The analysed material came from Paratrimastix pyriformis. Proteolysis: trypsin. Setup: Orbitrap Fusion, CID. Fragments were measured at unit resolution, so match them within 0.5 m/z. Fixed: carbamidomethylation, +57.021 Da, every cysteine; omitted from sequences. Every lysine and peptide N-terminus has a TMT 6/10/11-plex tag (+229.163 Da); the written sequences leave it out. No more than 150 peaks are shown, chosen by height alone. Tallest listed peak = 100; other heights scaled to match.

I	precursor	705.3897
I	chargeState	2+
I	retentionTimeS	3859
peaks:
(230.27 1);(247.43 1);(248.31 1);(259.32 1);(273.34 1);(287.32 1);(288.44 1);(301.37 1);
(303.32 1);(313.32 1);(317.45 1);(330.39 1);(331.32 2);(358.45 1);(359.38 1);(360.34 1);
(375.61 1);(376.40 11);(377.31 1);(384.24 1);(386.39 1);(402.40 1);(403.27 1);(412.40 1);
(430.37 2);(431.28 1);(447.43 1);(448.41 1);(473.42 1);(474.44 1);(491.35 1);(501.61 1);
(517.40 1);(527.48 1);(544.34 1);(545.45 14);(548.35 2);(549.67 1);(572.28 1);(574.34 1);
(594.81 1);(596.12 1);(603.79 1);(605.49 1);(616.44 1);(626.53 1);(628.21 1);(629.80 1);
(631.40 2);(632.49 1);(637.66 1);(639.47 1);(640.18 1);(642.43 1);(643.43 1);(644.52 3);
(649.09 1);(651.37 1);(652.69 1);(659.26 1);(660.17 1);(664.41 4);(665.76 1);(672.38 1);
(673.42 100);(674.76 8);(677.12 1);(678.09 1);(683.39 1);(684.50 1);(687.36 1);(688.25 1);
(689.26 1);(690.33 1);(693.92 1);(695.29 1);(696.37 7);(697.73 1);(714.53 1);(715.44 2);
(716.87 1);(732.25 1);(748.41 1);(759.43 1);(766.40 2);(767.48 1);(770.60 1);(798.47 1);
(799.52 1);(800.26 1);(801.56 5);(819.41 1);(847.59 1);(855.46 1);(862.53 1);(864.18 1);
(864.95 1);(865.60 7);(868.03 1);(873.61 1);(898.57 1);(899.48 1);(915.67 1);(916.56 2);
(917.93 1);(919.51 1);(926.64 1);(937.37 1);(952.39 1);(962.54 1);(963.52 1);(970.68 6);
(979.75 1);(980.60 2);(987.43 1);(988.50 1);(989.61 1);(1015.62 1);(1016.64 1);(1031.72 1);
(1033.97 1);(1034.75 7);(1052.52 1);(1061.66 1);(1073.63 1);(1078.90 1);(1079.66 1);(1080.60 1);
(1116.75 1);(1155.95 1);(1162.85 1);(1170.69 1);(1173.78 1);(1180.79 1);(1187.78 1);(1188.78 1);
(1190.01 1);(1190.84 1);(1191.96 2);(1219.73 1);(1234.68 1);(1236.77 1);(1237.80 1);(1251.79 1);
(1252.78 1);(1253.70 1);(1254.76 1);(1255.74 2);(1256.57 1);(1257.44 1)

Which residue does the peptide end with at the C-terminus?
Residue: lysine (K).

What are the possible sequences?
TVDVAM(ox)GDK [high]

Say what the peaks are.
b(3) 545.45, y(1) 376.40, b(8) 1034.75, p-H2O++ 696.37, y(6) 865.60, b(4) 644.52, y(3) 548.35, y(1) isotope 377.31

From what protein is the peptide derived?
Ribosomal protein L28 (PAPYR_7201, A0ABQ8UG46), residues 48 to 56.

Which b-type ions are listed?
b3, b4 and b8.

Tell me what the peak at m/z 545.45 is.
The ion b(3) gives the peak at m/z 545.45; it corresponds to the first 3 residues (TVD), charge 1+.